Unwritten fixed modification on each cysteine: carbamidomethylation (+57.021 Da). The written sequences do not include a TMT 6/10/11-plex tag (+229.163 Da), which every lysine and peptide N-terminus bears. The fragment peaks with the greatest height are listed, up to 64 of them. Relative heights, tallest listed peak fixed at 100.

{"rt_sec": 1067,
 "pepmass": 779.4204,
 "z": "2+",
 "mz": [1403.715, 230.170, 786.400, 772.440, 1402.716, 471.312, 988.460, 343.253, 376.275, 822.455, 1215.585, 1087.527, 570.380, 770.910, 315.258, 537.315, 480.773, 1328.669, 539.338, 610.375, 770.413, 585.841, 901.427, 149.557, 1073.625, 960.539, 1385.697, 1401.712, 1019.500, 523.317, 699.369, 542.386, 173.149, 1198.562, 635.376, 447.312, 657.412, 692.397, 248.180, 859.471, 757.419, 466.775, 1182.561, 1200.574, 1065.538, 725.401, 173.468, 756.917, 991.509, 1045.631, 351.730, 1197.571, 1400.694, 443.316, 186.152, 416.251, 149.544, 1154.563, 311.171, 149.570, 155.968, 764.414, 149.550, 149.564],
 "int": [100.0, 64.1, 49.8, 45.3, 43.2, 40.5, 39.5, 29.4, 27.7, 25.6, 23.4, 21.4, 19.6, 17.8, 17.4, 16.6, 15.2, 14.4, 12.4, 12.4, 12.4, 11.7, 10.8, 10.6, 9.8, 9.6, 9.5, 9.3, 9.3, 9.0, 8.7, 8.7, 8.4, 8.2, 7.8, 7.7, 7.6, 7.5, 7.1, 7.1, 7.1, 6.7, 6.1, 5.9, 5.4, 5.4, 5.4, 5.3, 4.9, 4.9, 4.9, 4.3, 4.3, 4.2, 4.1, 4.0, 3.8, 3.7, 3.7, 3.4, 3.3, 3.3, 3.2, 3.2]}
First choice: LQVSDSCYK (confidence 99%)
Molecular formula: C62[13C]8H114N14[15N]2O21S; Share of listed intensity explained: 54%; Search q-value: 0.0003; Protein: ATP-grasp domain-containing protein (CTHT_0064190, G0SEL7); Residues: 560-568; Order not fixed by the main ion series: none
Peak identities: 230.170 [cleaved tag], 315.258 [a1], 343.253 [b1], 376.275 [y1], 443.316 [a2], 471.312 [b2], 539.338 [y2], 542.386 [a3], 570.380 [b3], 657.412 [b4], 699.369 [y3], 770.413 [precursor-H2O(2+)], 770.910 [precursor-NH3(2+)], 772.440 [b5], 786.400 [y4], 859.471 [b6], 901.427 [y5], 988.460 [y6], 991.509 [a7], 1019.500 [b7], 1087.527 [y7], 1154.563 [a8], 1182.561 [b8], 1197.571 [y8-H2O], 1198.562 [y8-NH3], 1215.585 [y8]

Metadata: The sample was obtained from Thermochaetoides thermophila. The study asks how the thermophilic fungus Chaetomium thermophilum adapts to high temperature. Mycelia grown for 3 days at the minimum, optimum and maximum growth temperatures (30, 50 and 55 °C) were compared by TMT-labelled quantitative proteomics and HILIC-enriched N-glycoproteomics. Sample details: strain: CGMCC 3.17990; material: mycelium; medium: CCM medium; time: 3 days growth; temperature: 30, 50 and 55 °C mixed in one TMT set; fraction: 6. Proteolysis was carried out with trypsin. Fragmentation: HCD; instrument: Q Exactive Plus.